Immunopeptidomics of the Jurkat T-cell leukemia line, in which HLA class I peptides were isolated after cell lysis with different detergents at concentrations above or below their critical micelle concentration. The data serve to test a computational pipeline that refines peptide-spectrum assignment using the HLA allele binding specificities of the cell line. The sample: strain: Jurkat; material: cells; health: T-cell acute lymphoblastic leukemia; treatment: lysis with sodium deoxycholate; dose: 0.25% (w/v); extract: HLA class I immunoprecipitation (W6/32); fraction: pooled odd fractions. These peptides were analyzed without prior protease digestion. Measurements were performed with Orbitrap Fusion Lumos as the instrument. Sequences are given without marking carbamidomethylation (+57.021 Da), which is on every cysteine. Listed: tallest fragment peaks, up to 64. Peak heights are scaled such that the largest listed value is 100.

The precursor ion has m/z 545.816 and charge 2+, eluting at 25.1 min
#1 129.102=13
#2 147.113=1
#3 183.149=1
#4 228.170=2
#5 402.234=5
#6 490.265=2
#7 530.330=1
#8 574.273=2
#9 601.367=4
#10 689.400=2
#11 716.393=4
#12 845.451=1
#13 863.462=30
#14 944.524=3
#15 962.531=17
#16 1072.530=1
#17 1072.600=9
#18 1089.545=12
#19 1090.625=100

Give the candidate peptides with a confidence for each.
KVFDAKPSAK
How sure: very high, 99%
Lower-ranked matches: none in contention

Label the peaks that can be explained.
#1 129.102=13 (y1-H2O+)
#2 147.113=1 (y1+)
#3 183.149=1 (unknown)
#4 228.170=2 (b2+)
#5 402.234=5 (y4+)
#6 490.265=2 (b4+)
#7 530.330=1 (y5+)
#8 574.273=2 (unknown)
#9 601.367=4 (y6+)
#10 689.400=2 (b6+)
#11 716.393=4 (y7+)
#12 845.451=1 (y8-H2O+)
#13 863.462=30 (y8+)
#14 944.524=3 (b9+)
#15 962.531=17 (y9+)
#16 1072.530=1 (unknown)
#17 1072.600=9 (unknown)
#18 1089.545=12 (unknown)
#19 1090.625=100 (prec+)